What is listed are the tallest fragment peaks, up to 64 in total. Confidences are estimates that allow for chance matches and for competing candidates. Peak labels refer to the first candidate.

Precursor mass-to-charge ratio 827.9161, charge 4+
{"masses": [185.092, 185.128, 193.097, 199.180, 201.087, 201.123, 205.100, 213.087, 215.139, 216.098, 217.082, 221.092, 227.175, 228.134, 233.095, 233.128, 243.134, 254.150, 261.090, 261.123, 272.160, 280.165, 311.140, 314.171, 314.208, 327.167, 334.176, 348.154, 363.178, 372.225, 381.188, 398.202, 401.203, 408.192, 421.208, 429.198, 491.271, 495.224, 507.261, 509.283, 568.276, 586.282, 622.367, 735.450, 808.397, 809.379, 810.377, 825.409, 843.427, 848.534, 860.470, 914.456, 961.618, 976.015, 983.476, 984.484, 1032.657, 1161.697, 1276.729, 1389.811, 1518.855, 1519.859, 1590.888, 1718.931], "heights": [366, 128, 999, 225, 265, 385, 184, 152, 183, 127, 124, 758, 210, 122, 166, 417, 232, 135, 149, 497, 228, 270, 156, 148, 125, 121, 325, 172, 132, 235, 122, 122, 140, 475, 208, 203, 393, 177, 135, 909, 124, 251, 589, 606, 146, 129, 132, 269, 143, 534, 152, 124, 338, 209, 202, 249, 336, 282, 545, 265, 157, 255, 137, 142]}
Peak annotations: 372.225 [y3 +D(-h2o)KK], 509.283 [y4 +H], 622.367 [y5 +I], 735.450 [y6 +L], 848.534 [y7 +I], 961.618 [y8 +L], 1032.657 [y9 +A], 1161.697 [y10 +E], 1276.729 [y11 +D], 1389.811 [y12 +L], 1518.855 [y13 +E], 1718.931 [y15 +EA], 976.015 [y17^2 +TM], 221.092 [b2 +GY], 334.176 [b3 +L], 421.208 [b4 +S], 491.271 [y4-H2O], 810.377 [b7-H2O], 193.097 [a2], 185.092 [SP internal], 185.128 [AL internal], 199.180 [LI-CO internal], 201.087 [EA internal], 201.123 [LS internal], 205.100 [TM-CO internal], 215.139 [EL-CO internal], 216.098 [TN internal], 217.082 [SE internal], 227.175 [LI internal], 233.095 [TM internal], 233.128 [PY-CO internal], 243.134 [EL internal], 261.090 [ME internal], 261.123 [PY internal], 311.140 [YF internal], 314.171 [AEL internal], 348.154 [SPY internal], 363.178 [HD(-h2o)K internal], 408.192 [PYF internal], 429.198 [AELD internal], 495.224 [SPYF internal], 507.261 [PYFV internal], 1519.859 [y13 isotope]
Best candidate: GYLSPYFVTNSETMEAELDEALILIHD(-h2o)KK (85%)
Modified residues: dehydration on D27
Formula: C150H230N34O48S
Theoretical neutral mass: 3307.6322 Da
Mass error: +0.9 ppm
Bond coverage: 16 of 28
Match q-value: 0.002
Protein: Chaperonin GroEL (groEL, Q8KF02)
Residues whose order the peaks leave open: G1-Y2, P5-E12, T13-M14, E15-A16, D27-K29

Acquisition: The sample was prepared from Chlorobaculum tepidum TLS. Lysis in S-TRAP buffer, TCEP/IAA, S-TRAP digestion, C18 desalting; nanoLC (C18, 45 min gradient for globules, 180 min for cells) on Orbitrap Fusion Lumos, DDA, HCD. The sample: material: whole cell lysate; time: 40 hours post incubation. For digestion, trypsin was used. Fragmentation mode: HCD.